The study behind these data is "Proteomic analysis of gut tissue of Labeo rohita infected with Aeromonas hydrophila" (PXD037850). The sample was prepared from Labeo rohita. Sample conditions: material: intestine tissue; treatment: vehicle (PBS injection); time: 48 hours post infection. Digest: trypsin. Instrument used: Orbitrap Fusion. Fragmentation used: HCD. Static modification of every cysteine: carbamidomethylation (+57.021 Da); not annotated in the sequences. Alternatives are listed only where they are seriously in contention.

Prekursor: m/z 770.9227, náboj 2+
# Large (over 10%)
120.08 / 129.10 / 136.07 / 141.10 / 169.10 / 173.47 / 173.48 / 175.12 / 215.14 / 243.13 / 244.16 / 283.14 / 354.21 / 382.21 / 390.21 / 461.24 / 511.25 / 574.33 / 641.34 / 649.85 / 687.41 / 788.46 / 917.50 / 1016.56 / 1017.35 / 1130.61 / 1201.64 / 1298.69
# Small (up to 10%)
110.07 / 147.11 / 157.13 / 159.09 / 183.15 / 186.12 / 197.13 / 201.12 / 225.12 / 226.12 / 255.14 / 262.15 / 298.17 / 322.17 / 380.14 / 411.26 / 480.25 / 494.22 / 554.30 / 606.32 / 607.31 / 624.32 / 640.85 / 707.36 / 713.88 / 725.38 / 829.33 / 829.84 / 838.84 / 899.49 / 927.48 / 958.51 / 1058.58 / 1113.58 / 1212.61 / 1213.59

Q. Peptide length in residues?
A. The peptide has 14 residues.

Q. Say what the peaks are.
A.
141.10,internal-PA-CO
169.10,internal-PA
175.12,y1
215.14,a2
225.12,b2-H2O
243.13,b2
262.15,y2
283.14,internal-PAN
322.17,b3-H2O
382.21,internal-PANV
390.21,y3
461.24,y4
511.25,internal-PANVE
574.33,y5
606.32,b6-H2O
640.85,y12-H2O++
641.34,y12-NH3++
649.85,y12++
687.41,y6
788.46,y7
899.49,y8-H2O
917.50,y8
1016.56,y9
1113.58,y10-NH3
1130.61,y10
1201.64,y11
1298.69,y12

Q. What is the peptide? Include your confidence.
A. ELPANVETLLAQSR
Match probability: 0.99

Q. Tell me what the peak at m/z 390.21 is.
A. That's y3 at m/z 390.21, in other words the last 3 residues (QSR), charge 1+.